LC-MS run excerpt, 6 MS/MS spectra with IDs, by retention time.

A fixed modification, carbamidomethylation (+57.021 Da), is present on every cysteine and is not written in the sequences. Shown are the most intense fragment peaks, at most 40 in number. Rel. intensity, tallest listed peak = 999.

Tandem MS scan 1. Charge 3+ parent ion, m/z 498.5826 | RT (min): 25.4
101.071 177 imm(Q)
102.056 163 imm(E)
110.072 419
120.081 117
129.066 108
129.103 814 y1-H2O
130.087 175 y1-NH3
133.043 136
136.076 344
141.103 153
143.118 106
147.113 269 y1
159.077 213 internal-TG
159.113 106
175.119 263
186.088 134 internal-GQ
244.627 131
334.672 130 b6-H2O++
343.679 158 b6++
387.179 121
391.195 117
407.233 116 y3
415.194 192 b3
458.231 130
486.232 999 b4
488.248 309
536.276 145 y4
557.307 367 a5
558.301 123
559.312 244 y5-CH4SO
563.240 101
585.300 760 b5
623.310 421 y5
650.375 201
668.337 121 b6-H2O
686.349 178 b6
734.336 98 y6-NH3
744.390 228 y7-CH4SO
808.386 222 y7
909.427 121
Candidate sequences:
* REEAVTGQSEM[Oxidation]LK (prob. 0.99)
Calculated monoisotopic mass: 1492.7192 Da
Mass error: +4.6 ppm
Matched intensity: 67%
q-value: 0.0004

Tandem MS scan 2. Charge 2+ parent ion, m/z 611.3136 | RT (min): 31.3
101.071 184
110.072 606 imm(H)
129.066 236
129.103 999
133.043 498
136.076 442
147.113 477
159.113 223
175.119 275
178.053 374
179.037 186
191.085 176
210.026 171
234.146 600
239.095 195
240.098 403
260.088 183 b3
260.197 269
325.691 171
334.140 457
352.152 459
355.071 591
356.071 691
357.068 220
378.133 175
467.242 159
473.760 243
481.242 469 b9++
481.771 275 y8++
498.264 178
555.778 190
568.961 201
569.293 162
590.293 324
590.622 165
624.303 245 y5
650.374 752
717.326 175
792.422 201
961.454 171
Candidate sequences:
* SGDPIKPEHLE (prob. 0.90)
Calculated monoisotopic mass: 1220.6037 Da
Mass error: +7.3 ppm
Matched intensity: 14%
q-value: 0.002

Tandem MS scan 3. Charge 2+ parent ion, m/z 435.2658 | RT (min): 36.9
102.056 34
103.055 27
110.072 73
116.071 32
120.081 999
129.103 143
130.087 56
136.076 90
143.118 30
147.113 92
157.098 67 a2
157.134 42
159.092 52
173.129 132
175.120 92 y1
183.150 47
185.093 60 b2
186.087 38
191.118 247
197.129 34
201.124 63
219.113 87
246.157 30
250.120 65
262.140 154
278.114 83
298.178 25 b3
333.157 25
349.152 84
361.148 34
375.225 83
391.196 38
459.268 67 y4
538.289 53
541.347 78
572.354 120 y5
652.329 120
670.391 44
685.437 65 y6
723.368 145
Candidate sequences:
* SPILANVR (prob. 0.90)
Calculated monoisotopic mass: 868.5131 Da
Mass error: +4.6 ppm
Matched intensity: 13%
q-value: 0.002

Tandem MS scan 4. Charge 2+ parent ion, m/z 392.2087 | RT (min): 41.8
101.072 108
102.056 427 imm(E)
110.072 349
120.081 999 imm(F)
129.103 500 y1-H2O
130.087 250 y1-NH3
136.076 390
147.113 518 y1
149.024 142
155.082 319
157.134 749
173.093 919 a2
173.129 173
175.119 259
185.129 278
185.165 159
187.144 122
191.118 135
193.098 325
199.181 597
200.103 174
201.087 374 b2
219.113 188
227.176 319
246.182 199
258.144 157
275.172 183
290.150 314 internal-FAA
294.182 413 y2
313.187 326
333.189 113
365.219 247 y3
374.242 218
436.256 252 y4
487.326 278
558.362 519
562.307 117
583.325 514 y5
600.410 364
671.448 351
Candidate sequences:
* AEFAAFK (prob. 0.99)
Calculated monoisotopic mass: 782.3963 Da
Mass error: +8.4 ppm
Matched intensity: 43%
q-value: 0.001

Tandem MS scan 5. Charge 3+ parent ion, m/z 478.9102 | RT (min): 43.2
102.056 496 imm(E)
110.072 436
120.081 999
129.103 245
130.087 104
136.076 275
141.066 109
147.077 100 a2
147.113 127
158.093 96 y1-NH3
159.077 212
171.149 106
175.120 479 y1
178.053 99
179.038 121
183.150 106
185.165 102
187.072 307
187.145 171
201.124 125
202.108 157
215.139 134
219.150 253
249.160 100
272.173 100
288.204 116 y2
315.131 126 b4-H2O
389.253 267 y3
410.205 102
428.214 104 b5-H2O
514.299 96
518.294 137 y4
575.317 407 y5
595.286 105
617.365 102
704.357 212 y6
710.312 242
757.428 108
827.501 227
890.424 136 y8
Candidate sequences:
* SSASLVGEEGETLR (prob. 0.95)
Calculated monoisotopic mass: 1433.6998 Da
Mass error: +6.2 ppm
Matched intensity: 33%
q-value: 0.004

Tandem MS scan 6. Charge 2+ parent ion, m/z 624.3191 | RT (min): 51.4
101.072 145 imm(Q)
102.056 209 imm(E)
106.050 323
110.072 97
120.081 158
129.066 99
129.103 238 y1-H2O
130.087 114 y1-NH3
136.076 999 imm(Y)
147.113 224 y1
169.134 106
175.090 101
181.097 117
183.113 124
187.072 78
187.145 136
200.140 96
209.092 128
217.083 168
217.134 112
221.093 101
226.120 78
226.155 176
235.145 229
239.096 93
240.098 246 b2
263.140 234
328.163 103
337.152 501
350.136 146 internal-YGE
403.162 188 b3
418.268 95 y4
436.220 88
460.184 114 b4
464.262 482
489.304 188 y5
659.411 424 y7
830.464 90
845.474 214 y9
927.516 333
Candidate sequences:
* [Gln->pyro-Glu]-QQYGEGIATAVK (prob. 0.99)
Calculated monoisotopic mass: 1246.6194 Da
Mass error: +3.4 ppm
Matched intensity: 45%
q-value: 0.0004

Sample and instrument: The proteins were cleaved with trypsin. Instrument: Q Exactive; fragmentation: HCD.